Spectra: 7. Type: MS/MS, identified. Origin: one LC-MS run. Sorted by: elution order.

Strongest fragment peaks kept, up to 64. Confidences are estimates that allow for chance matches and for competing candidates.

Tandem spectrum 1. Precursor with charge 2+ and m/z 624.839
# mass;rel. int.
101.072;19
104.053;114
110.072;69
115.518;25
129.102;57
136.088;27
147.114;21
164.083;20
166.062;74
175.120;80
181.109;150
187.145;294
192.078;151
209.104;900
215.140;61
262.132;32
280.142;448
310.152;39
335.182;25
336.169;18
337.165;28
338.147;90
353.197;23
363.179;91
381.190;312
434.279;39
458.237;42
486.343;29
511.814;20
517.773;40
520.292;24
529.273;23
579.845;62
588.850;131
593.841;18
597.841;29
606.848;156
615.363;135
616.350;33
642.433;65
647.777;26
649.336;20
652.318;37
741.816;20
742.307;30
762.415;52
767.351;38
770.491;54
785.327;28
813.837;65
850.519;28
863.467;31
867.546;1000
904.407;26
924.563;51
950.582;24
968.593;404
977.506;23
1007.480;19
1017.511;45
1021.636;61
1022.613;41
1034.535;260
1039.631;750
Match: TIGNTLENMKK
ID confidence: 90%
Next best: n/a
Molecular formula: C52H93N15O18S
Monoisotopic mass: 1247.6544 Da
Explained intensity: 15%
Bonds covered: 7 of 10
Organism: Methanococcus maripaludis
Observed mass: 1247.663 Da
Stretches of unproven order: T1-I2, N8-K10
Assigned peaks: 104.053 (imm. M), 129.102 (y1-H2O), 147.114 (y1), 187.145 (a2), 215.140 (b2), 517.773 (y9++), 520.292 (y4), 649.336 (y5), 762.415 (y6), 863.467 (y7), 977.506 (y8), 1017.511 (y9-NH3), 1034.535 (y9)
Probable co-eluting peptide: AHATPQGVVVLR, charge 2, m/z 624.37; its peaks: 175.120 (y1), 209.104 (b2), 280.142 (b3), 381.190 (b4), 486.343 (y4), 642.433 (y6), 770.491 (y7), 867.546 (y8), 968.593 (y9), 1039.631 (y10)

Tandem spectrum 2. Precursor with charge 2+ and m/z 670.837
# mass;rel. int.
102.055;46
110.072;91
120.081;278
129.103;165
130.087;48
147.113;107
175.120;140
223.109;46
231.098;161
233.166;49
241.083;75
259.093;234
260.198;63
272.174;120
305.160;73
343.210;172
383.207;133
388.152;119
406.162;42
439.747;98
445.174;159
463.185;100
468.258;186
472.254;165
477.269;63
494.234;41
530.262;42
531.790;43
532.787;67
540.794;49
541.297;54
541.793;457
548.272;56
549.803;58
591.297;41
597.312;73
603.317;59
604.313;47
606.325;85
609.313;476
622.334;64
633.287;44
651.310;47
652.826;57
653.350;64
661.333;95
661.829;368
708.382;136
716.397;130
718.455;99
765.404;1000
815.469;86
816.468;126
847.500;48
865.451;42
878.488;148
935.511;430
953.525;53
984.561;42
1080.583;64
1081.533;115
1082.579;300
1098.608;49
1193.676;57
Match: EEFGIGVHEAPR
ID confidence: 99%
Next best: n/a
Molecular formula: C59H89N17O19
Monoisotopic mass: 1339.6521 Da
Explained intensity: 71%
Bonds covered: 10 of 11
Organism: Methanococcus maripaludis
Observed mass: 1339.659 Da
Stretches of unproven order: none
Assigned peaks: 102.055 (a1), 110.072 (imm. H), 120.081 (imm. F), 175.120 (y1), 231.098 (a2), 241.083 (b2-H2O), 259.093 (b2), 272.174 (y2), 343.210 (y3), 383.207 (y7++), 388.152 (b3-H2O), 406.162 (b3), 439.747 (y8++), 445.174 (b4-H2O), 463.185 (b4), 468.258 (y9++), 472.254 (y4), 532.787 (y10-H2O++), 541.793 (y10++), 591.297 (y5-H2O), 597.312 (y11-H2O++), 609.313 (y5), 633.287 (b6), 661.829 (parent-H2O++), 708.382 (y6), 765.404 (y7), 878.488 (y8), 935.511 (y9), 1082.579 (y10)
Probable co-eluting peptide: KLNHEPITFLK, charge 2, m/z 670.40; its peaks: 147.113 (y1), 260.198 (y2), 622.334 (b5), 718.455 (y6), 847.500 (y7), 984.561 (y8), 1080.583 (b9), 1193.676 (b10)

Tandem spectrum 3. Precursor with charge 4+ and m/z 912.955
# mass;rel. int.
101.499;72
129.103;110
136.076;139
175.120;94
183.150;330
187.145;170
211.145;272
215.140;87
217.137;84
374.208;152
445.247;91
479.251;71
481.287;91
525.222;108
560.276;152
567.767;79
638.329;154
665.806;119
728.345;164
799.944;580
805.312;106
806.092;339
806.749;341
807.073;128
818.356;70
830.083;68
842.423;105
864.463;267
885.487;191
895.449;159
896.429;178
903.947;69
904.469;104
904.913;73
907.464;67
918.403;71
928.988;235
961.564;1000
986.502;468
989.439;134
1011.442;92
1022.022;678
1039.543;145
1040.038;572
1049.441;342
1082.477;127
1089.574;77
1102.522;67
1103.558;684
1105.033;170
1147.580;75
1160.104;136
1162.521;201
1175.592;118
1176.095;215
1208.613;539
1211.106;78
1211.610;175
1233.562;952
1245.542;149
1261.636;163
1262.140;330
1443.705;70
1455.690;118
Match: MLPHPEDNDLAPLYADEEPATRPDPPITAVHAR
ID confidence: 90%
Next best: n/a
Molecular formula: C160H246N44O52S
Monoisotopic mass: 3647.7678 Da
Explained intensity: 63%
Bonds covered: 13 of 32
Organism: Nitratidesulfovibrio vulgaris
Observed mass: 3647.791 Da
Stretches of unproven order: M1-H4, P5-D9, P19-D24, P25-A32
Assigned peaks: 136.076 (imm. Y), 175.120 (y1), 183.150 (internal LP-CO), 187.145 (internal IT-CO), 211.145 (internal LP), 215.140 (internal IT), 217.137 (a2), 374.208 (internal PLY), 445.247 (internal APLY), 479.251 (b4), 481.287 (y9++), 525.222 (b9++), 560.276 (internal PLYAD), 638.329 (internal PATRPD), 665.806 (b12++), 799.944 (y15++), 806.092 (y22+++), 864.463 (y16++), 928.988 (y17++), 961.564 (y9), 986.502 (y18++), 1022.022 (y19++), 1049.441 (b9), 1103.558 (y20++), 1160.104 (y21++), 1162.521 (b10), 1208.613 (y22++), 1233.562 (b11), 1443.705 (b13)

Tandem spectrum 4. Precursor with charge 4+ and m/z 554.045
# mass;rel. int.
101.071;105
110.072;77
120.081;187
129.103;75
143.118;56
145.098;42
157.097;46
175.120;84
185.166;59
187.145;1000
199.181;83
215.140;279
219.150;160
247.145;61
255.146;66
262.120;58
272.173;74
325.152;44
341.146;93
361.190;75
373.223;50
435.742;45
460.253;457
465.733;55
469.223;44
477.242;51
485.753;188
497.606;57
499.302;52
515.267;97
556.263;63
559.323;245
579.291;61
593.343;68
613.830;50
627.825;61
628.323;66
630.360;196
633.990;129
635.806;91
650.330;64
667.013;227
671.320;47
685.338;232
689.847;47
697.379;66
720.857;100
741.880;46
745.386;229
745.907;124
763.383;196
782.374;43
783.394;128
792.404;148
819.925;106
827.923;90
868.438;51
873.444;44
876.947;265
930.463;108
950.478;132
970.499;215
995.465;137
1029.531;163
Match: TLVFNIFRHDPQDAVSTPR
ID confidence: 99%
Next best: n/a
Molecular formula: C99H153N29O29
Monoisotopic mass: 2212.1389 Da
Explained intensity: 70%
Bonds covered: 15 of 18
Organism: Nitratidesulfovibrio vulgaris
Observed mass: 2212.151 Da
Stretches of unproven order: T1-L2, R8-D10
Assigned peaks: 101.071 (imm. Q), 110.072 (imm. H), 120.081 (imm. F), 175.120 (y1), 187.145 (a2), 215.140 (b2), 219.150 (internal VF-CO), 247.145 (internal VF), 255.146 (y2-NH3), 262.120 (internal FN), 272.173 (y2), 341.146 (internal DPQ), 361.190 (internal VFN), 373.223 (y3), 460.253 (y4), 477.242 (y9-NH3++), 485.753 (y9++), 556.263 (internal FRHD), 559.323 (y5), 630.360 (y6), 633.990 (y16+++), 667.013 (y17+++), 689.847 (y12++), 745.386 (y7), 763.383 (y13++), 783.394 (b13-H2O++), 792.404 (b13++), 819.925 (y14++), 827.923 (b14++), 873.444 (y8), 876.947 (y15++), 950.478 (y16++), 970.499 (y9)

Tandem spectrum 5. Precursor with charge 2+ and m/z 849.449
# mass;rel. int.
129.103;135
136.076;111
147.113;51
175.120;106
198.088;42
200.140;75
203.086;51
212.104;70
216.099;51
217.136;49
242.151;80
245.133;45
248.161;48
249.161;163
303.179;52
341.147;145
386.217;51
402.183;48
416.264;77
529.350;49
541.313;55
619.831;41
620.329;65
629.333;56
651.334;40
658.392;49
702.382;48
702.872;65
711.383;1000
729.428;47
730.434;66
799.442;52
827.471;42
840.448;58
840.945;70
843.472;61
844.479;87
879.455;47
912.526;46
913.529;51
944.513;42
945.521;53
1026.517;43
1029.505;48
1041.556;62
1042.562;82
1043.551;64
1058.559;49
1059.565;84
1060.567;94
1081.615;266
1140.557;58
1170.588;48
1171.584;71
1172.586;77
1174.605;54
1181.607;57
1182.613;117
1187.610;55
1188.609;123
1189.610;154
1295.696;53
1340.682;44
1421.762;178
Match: MLLSLNFEVHQPNR
ID confidence: 90%
Next best: n/a
Molecular formula: C75H120N22O21S
Monoisotopic mass: 1696.8719 Da
Explained intensity: 11%
Bonds covered: 8 of 13
Organism: Methanococcus maripaludis
Observed mass: 1696.883 Da
Stretches of unproven order: M1-L2, S4-L5, E8-V9, H10-Q11, P12-N13
Assigned peaks: 175.120 (y1), 217.136 (a2), 245.133 (b2), 386.217 (y3), 651.334 (y5), 840.448 (parent-H2O++), 840.945 (parent-H2O++ iso1), 879.455 (y7), 1026.517 (y8), 1140.557 (y9), 1340.682 (y11)

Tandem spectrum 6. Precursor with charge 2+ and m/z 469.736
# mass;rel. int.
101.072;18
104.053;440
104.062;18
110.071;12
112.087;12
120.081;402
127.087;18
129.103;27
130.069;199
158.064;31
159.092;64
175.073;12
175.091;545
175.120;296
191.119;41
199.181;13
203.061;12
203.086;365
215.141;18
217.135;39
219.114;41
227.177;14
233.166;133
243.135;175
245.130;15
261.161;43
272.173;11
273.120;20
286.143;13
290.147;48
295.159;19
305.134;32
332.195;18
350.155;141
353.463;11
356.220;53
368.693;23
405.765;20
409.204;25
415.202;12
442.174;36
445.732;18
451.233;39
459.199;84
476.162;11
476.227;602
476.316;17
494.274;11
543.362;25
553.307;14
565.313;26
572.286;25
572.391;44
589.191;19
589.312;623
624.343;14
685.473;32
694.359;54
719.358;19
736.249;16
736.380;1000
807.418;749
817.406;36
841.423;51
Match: MAFLWDR
ID confidence: 99%
Next best: n/a
Molecular formula: C44H63N11O10S
Monoisotopic mass: 937.4480 Da
Explained intensity: 82%
Bonds covered: 6 of 6
Organism: Nitratidesulfovibrio vulgaris
Observed mass: 937.457 Da
Stretches of unproven order: none
Assigned peaks: 104.053 (imm. M), 112.087 (imm. R-NH3), 120.081 (imm. F), 159.092 (imm. W), 175.091 (a2), 175.120 (y1), 191.119 (internal AF-CO), 203.086 (b2), 219.114 (internal AF), 233.166 (internal FL-CO), 261.161 (internal FL), 273.120 (y2-NH3), 290.147 (y2), 295.159 (y4++), 332.195 (internal AFL), 350.155 (b3), 368.693 (y5++), 415.202 (internal LWD), 459.199 (y3-NH3), 476.227 (y3), 572.286 (y4-NH3), 589.312 (y4), 719.358 (y5-NH3), 736.380 (y5), 807.418 (y6)

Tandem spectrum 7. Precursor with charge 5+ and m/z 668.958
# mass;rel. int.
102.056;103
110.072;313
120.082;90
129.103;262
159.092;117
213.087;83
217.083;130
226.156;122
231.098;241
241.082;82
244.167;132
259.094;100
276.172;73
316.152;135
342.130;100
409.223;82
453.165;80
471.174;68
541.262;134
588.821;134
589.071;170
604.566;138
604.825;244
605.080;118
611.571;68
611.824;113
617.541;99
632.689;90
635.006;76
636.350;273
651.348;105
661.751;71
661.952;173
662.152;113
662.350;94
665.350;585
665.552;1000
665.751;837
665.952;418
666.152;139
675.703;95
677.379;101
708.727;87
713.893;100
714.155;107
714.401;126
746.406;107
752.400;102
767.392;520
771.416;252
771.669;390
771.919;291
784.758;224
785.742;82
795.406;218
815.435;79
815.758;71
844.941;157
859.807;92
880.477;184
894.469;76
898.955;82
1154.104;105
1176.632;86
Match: EETEFKPKPMVEIGGRPVLWHIMNIYAR
ID confidence: 90%
Next best: n/a
Molecular formula: C153H238N40O40S2
Monoisotopic mass: 3339.7260 Da
Explained intensity: 56%
Bonds covered: 11 of 27
Organism: Nitratidesulfovibrio vulgaris
Observed mass: 3339.754 Da
Stretches of unproven order: T3-K6, P7-K8, I13-H21, N24-I25, Y26-R28
Assigned peaks: 102.056 (a1), 110.072 (imm. H), 120.082 (imm. F), 159.092 (imm. W), 226.156 (internal KP), 231.098 (a2), 241.082 (b2-H2O), 259.094 (b2), 276.172 (internal FK), 342.130 (b3-H2O), 409.223 (y3), 471.174 (b4-H2O), 632.689 (y16+++), 636.350 (y5), 665.350 (parent-H2O^5), 665.552 (parent-NH3^5), 665.751 (parent-NH3^5 iso1), 665.952 (parent-NH3^5 iso2), 666.152 (parent-NH3^5 iso3), 675.703 (y17+++), 708.727 (y18+++), 752.400 (y19+++), 767.392 (y6), 784.758 (y20+++), 859.807 (y22+++), 880.477 (y7), 1154.104 (b20-NH3++), 1176.632 (y20++)

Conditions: Organisms in this study: Nitratidesulfovibrio vulgaris str. Hildenborough and Methanococcus maripaludis S2. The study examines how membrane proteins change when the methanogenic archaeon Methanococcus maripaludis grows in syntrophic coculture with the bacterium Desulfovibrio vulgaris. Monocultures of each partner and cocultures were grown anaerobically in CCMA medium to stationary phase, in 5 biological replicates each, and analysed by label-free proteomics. The enzyme used for digestion was trypsin. Note that the data were acquired on Orbitrap Exploris 480 with HCD fragmentation.